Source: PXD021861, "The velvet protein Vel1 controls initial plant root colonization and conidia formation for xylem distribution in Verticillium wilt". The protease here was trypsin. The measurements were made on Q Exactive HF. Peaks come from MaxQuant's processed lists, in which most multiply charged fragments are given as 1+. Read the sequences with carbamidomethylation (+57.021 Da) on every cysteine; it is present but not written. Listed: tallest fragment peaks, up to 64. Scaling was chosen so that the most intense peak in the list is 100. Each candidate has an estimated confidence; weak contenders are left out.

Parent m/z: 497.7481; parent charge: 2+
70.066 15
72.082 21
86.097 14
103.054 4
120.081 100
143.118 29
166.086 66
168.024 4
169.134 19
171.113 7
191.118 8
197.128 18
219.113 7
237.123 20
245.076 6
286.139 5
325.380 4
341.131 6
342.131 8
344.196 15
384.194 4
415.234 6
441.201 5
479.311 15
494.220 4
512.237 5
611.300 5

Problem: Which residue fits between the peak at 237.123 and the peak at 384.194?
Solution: The residue matching the gap of 147.071 is phenylalanine (F), residue mass 147.068.

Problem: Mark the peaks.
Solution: y1 +F (166.086), y2 +A (237.123), y3 +F (384.194), b2 +AV (171.113), b3 +D (286.139), b5 +EP (512.237), b6 +V (611.300), y2-H2O (219.113), b5-H2O (494.220), a2 (143.118), internal PV-CO (169.134), internal PV (197.128), internal DE (245.076), internal DEP (342.131), internal PVF (344.196), internal PVFA (415.234), internal VDEP (441.201), imm(P) (70.066), imm(V) (72.082), imm(F) (120.081)

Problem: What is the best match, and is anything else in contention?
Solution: AVDEPVFAF
Confidence: near certain

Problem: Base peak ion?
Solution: You are looking at imm(F) at m/z 120.081, which corresponds to the immonium ion of phenylalanine.